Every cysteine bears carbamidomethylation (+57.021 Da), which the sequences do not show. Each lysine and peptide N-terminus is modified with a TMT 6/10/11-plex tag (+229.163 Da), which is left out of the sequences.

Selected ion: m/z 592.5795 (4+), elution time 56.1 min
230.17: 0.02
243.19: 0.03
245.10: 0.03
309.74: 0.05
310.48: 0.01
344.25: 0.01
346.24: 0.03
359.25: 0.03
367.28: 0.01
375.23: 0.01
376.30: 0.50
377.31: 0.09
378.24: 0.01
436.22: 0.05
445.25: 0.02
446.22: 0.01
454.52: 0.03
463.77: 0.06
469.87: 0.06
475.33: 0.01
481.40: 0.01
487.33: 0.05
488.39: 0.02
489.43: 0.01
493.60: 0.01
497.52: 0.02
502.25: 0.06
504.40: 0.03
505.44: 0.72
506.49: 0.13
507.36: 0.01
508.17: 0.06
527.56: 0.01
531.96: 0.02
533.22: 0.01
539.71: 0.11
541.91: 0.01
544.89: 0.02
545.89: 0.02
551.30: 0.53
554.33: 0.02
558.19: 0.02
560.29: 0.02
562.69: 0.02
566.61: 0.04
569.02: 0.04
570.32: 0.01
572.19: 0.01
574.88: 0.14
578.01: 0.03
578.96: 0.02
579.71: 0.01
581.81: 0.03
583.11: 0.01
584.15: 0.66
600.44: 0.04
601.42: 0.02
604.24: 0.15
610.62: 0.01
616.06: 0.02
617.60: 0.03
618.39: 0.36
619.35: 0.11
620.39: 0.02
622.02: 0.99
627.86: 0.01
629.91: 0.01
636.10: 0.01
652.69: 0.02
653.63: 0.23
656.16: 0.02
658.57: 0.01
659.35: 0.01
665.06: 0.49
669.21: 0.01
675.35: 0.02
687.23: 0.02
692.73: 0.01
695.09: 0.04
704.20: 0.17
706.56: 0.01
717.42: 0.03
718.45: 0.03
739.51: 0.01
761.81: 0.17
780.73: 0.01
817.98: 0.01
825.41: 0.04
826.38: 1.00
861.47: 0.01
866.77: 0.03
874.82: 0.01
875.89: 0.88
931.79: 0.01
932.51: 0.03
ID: HPQFPAGLEVTDEVLEK
How sure: 0.99
Chemical formula: C102[13C]8H173N23[15N]2O32
Backbone bonds with an ion: 9 of 16
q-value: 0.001
Protein match: Huntingtin-interacting protein 1-related protein (HIP1R, O75146)
Location: 147-163
Species: Homo sapiens
Measured neutral mass: 2366.289 Da
Fragment matches:
- y1, 376.30
- y1 M+1, 377.31
- a2, 436.22
- y2-H2O, 487.33
- y2, 505.44
- y2 M+1, 506.49
- b8 2+, 539.71
- y3-H2O, 600.44
- y3-H2O M+1, 601.42
- b9 2+, 604.24
- y3, 618.39
- y3 M+1, 619.35
- b10 2+, 653.63
- b11 2+, 704.20
- y4, 717.42
- b12 2+, 761.81
- b13 2+, 826.38
- b14 2+, 875.89

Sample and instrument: Sampled organism(s): Homo sapiens. Sample details: material: cells (streptavidin-enriched proximity-labeled proteins); genotype: doxycycline-inducible AT1R-APEX overexpression; extract: biotin-streptavidin enrichment; method: TMT multiplexed labeling, Orbitrap. Digestion: trypsin. Ion dissociation was performed by CID. Expect fragment mass errors of up to 0.5 m/z.